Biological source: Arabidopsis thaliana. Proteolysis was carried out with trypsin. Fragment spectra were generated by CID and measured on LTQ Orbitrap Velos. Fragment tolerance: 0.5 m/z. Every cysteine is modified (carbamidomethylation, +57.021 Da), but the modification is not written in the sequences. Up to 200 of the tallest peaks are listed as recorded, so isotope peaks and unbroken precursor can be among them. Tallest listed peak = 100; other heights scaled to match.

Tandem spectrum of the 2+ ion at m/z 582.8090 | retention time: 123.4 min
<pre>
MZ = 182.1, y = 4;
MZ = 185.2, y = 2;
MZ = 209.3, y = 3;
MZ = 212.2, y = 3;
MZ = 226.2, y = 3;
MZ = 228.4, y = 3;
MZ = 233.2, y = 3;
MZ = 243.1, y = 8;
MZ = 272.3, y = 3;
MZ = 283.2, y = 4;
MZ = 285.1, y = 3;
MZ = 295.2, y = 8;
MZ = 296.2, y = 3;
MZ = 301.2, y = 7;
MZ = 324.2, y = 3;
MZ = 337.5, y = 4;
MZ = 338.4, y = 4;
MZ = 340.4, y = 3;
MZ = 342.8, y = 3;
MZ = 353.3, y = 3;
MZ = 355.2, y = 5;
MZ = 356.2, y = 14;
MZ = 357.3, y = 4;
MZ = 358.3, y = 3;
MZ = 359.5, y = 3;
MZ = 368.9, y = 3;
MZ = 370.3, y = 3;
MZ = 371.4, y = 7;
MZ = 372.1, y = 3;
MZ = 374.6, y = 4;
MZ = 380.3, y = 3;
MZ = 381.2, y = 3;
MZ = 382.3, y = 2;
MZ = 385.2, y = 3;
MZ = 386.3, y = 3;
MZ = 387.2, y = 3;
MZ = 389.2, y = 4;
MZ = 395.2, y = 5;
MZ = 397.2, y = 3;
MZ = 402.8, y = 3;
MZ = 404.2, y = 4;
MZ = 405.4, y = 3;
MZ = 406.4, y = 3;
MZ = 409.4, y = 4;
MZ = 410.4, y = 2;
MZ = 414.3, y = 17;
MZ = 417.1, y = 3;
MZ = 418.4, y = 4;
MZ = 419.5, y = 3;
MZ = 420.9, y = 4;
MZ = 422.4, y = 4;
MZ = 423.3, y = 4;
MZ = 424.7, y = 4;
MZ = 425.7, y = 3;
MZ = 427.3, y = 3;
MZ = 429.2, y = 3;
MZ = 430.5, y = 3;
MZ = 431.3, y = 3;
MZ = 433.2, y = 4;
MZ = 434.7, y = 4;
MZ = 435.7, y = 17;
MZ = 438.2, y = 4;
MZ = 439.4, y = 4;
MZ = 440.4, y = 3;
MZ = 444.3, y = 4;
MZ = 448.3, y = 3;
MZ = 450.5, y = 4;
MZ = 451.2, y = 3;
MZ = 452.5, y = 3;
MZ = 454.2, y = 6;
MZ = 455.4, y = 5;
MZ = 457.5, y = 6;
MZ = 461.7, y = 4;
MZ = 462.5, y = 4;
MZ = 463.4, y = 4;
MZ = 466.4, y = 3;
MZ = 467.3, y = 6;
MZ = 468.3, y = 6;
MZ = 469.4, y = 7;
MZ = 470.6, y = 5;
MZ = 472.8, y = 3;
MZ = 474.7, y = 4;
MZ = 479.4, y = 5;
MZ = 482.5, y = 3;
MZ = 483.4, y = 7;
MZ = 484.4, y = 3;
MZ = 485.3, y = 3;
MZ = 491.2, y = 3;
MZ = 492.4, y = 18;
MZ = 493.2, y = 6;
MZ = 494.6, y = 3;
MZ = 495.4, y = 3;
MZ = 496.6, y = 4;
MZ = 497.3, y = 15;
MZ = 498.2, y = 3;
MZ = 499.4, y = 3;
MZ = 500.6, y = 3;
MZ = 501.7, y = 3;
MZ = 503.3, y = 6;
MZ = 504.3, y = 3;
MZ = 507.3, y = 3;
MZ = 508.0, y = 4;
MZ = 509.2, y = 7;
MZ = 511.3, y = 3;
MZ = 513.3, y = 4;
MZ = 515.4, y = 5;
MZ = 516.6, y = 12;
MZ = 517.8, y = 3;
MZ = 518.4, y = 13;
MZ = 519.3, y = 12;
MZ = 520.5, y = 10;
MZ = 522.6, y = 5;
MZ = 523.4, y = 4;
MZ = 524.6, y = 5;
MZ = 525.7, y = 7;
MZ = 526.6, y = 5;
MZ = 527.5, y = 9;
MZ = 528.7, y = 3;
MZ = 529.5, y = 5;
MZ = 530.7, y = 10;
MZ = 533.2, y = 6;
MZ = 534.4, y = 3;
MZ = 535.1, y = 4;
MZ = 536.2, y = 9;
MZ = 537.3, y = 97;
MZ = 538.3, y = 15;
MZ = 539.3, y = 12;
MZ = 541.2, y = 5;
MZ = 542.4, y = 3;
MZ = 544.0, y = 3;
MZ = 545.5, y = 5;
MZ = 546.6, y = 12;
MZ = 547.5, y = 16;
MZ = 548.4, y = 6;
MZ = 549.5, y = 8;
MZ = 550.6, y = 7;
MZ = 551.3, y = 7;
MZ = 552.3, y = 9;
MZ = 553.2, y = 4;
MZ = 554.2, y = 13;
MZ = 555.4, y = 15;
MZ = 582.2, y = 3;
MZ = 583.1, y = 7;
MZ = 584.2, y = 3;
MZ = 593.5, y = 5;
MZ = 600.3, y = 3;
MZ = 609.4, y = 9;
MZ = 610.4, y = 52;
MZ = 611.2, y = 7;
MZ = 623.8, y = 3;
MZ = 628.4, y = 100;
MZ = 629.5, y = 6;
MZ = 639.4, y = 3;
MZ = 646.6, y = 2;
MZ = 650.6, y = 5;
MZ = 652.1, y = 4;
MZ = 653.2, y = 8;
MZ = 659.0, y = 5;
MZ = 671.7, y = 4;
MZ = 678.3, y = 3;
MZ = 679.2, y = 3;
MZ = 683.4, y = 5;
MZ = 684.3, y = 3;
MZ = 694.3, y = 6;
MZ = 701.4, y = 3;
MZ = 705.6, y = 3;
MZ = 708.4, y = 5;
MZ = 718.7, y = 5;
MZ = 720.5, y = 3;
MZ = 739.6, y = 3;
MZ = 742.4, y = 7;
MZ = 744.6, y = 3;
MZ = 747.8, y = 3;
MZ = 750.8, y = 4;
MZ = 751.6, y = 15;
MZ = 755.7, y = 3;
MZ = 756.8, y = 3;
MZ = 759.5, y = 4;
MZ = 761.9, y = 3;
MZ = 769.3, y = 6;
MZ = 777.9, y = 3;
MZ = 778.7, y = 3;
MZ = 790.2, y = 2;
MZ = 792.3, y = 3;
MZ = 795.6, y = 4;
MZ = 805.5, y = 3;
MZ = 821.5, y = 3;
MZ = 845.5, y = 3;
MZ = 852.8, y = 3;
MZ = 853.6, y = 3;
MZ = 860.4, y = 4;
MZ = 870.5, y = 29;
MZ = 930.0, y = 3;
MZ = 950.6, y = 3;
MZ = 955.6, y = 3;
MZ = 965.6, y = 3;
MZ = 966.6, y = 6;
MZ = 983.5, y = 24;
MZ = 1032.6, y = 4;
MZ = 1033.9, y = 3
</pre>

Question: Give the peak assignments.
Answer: 182.1 is y1; 295.2 is y2; 301.2 is b2; 397.2 is b3-NH3; 414.3 is b3; 423.3 is y3; 497.3 is b4-H2O; 537.3 is y4; 538.3 is y4 13C; 610.4 is b5-H2O; 611.2 is b5-H2O 13C; 628.4 is b5; 629.5 is b5 13C; 742.4 is b6; 751.6 is y6; 870.5 is b7; 983.5 is b8

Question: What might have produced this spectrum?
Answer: {"NWITINQLY": "99%"}